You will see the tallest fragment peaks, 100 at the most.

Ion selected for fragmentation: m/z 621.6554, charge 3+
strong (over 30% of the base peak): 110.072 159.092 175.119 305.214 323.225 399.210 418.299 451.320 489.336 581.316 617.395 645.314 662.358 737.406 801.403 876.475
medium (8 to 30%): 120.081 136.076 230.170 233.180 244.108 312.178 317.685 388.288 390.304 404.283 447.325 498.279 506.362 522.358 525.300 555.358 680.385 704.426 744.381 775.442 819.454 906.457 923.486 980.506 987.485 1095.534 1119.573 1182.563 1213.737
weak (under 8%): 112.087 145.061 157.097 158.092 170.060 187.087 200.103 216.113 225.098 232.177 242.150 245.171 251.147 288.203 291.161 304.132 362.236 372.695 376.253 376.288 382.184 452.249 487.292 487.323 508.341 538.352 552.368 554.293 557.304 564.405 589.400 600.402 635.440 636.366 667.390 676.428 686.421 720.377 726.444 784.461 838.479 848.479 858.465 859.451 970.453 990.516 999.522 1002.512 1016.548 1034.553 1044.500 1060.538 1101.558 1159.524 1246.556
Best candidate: [TMTpro]-LAQSN[Deamidated]GWGVM[Oxidation]VSHR
Certainty: 0.99
PTMs: a TMTpro tag on the N-terminus, deamidation on N5 and oxidation on M10
Calculated monoisotopic mass: 1861.9430 Da
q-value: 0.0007
Observed mass: 1861.944 Da
Residues whose order the peaks leave open: none
Assigned peaks: imm H (110.072); imm R-NH3 (112.087); internal GV (157.097); y1-NH3 (158.092); imm W (159.092); y1 (175.119); internal AQ (200.103); internal GW-CO (216.113); internal SH (225.098); internal GW (244.108); internal GVM[Oxidation] (304.132); cleaved tag (305.214); y2 (312.178); y6(2+) (372.695); y3-NH3 (382.184); a1 (390.304); y3 (399.210); b1 (418.299); b2 (489.336); y4 (498.279); y5-CH4SO (581.316); a3 (589.400); b3 (617.395); y5 (645.314); a4 (676.428); y6-CH4SO (680.385); b4-H2O (686.421); b4 (704.426); y7-CH4SO (737.406); y6 (744.381); y7 (801.403); b5 (819.454); a6 (848.479); b6-H2O (858.465); b6-NH3 (859.451); b6 (876.475); y8-CH4SO (923.486); y8-NH3 (970.453); y9-CH4SO (980.506); y8 (987.485); y9 (1044.500); y10-CH4SO (1095.534); b8-H2O (1101.558); b8 (1119.573); y10 (1159.524); y11-CH4SO (1182.563); y11 (1246.556)

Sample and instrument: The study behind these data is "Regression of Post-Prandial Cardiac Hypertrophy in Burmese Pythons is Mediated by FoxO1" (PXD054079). Sample organism: Python bivittatus. The sample: material: heart ventricle tissue; mixed: pooled feeding timepoints (TMT multiplex). The peptides come from proteins digested with trypsin. The mass spectrometer used for acquisition was Q Exactive HF-X. The software merged each recognised isotope cluster into one peak at charge 1.